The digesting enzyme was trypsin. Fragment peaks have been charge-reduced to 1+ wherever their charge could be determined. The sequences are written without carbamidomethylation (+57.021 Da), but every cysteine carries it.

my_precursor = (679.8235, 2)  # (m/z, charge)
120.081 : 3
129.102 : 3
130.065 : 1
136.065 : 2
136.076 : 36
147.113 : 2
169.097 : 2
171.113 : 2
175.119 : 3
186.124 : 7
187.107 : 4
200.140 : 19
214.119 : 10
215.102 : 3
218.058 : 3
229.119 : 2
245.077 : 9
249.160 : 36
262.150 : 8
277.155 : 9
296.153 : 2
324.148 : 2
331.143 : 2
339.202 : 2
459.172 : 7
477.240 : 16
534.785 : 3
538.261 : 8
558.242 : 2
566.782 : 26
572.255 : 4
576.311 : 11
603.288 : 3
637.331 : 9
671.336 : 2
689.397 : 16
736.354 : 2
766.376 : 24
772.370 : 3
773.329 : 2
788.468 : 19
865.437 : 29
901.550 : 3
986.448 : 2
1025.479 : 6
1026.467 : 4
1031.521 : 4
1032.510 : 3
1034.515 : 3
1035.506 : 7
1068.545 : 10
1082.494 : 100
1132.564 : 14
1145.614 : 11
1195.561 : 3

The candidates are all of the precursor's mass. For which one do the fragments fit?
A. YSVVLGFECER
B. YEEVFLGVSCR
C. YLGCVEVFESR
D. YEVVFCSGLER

YLGCVEVFESR, listed as C.

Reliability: confident, 99%
Interpreted peaks:
- immonium F, 120.081
- immonium Y, 136.076
- int(LG), 171.113
- y1, 175.119
- int(GC), 218.058
- int(VE), 229.119
- a2, 249.160
- y2, 262.150
- b2, 277.155
- int(LGC), 331.143
- y4, 538.261
- y5, 637.331
- y6, 766.376
- y7, 865.437
- y8, 1025.479
- y9, 1082.494
- y10, 1195.561